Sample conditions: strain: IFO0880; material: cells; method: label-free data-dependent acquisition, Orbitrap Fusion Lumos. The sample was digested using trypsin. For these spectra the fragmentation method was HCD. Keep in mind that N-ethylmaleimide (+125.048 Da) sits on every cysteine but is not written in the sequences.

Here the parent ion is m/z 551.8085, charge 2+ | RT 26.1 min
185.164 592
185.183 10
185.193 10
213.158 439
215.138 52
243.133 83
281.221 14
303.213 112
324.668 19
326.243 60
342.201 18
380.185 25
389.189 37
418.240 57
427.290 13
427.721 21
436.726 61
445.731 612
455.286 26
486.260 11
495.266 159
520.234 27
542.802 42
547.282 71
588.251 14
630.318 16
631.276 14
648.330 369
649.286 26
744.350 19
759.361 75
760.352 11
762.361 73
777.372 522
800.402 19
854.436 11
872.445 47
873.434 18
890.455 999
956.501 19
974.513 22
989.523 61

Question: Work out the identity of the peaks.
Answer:
a2+ 185.164
b2+ 213.158
internal IE-CO 215.138
internal IE 243.133
y2+ 303.213
y5++ 324.668
b3+ 326.243
internal VIE 342.201
y6-H2O++ 380.185
y6++ 389.189
y3+ 418.240
a4+ 427.290
y7-H2O++ 436.726
y7++ 445.731
b4+ 455.286
y8-H2O++ 486.260
y8++ 495.266
precursor-H2O++ 542.802
y4+ 547.282
y5-H2O+ 630.318
y5+ 648.330
y6-H2O+ 759.361
y6-NH3+ 760.352
y6+ 777.372
b7+ 800.402
y7-H2O+ 872.445
y7-NH3+ 873.434
y7+ 890.455
b8+ 956.501
y8+ 989.523

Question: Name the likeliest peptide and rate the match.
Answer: {"LVIETEDRK": 0.99}

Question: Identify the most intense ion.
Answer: The ion y7+ gives the peak at m/z 890.455; it corresponds to the last 7 residues (IETEDRK), charge 1+.

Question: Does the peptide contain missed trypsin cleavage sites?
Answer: The missed-cleavage count is 1, with no cut after R8.

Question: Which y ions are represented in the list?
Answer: y2, y3, y4, y5, y6, y7 and y8.